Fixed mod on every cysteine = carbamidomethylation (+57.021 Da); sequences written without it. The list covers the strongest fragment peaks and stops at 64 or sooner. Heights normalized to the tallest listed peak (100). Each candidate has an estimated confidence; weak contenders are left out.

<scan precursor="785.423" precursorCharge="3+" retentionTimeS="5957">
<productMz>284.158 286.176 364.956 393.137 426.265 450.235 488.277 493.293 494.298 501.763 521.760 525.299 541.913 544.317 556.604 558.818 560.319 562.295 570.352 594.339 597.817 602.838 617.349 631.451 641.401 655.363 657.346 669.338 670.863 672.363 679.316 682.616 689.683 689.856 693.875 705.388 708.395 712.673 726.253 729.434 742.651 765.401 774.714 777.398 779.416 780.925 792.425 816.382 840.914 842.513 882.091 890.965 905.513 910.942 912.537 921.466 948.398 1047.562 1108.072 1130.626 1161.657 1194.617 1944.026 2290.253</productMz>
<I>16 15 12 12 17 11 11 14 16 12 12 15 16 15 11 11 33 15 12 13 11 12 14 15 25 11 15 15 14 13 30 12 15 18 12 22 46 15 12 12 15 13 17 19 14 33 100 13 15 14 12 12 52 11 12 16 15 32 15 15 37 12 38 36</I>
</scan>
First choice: GKNIFFSPVGIAM(ox)ALSM(ox)LAVGAK, 90%
Molecular formula: C107H176N26O29S2
Monoisotopic mass: 2353.2538 Da
Matched intensity: 33%
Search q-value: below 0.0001
Precursor neutral mass: 2353.247 Da
Matched peaks:
792.425  y8+
905.513  y9+
560.319  b5+
780.925  y16++
1047.562  b10+
705.388  y7+
777.398  b7-NH3+
689.856  b13++
284.158  SPV internal
1130.626  y12-CH4SO+
562.295  y11++
779.416  precursor-H2O+++
1194.617  y12+
597.817  y12++

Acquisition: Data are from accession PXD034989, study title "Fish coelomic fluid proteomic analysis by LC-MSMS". Proteolytic enzyme: trypsin. Analysis was carried out on timsTOF Pro.